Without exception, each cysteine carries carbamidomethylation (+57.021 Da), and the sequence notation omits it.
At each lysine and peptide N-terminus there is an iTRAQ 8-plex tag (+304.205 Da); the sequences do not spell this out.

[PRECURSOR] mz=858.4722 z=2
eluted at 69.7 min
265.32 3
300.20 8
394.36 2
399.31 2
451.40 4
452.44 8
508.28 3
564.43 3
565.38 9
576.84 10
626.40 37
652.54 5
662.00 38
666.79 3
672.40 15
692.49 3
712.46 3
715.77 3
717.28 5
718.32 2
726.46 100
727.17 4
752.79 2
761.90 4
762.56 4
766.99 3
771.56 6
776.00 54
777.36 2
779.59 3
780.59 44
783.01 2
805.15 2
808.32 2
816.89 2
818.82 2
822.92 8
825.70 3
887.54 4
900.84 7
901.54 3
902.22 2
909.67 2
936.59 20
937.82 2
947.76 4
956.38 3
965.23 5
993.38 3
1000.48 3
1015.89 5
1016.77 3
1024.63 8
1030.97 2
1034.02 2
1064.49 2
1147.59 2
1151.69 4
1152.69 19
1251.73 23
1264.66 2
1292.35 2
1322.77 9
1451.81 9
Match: FLSQPFQVAEVF
Certainty: fairly high, 90%
Modifications: only the fixed ones
Elemental formula: C76[13C]7H122N17[15N]O21
Monoisotopic mass: 1714.9237 Da
Precursor mass error: +3.6 ppm
Explained intensity: 31%
Measured neutral mass: 1714.930 Da
Termini: one end was not made by the enzyme
Assigned peaks: 265.32 (y2) | 394.36 (y3) | 452.44 (b1) | 564.43 (y5) | 565.38 (b2) | 652.54 (b3) | 692.49 (y6) | 762.56 (b4-H2O) | 780.59 (b4) | 936.59 (y8) | 1024.63 (b6) | 1151.69 (y10) | 1152.69 (b7) | 1251.73 (b8) | 1264.66 (y11) | 1322.77 (b9) | 1451.81 (b10)

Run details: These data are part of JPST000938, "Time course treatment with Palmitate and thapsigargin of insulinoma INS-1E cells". Species: Rattus rattus. Sample details: material: INS-1E insulinoma cells; strain: INS-1E. The proteins were cleaved with trypsin. Fragmentation: CID; instrument: LTQ Orbitrap Velos. Fragment m/z values are accurate only to about 0.5.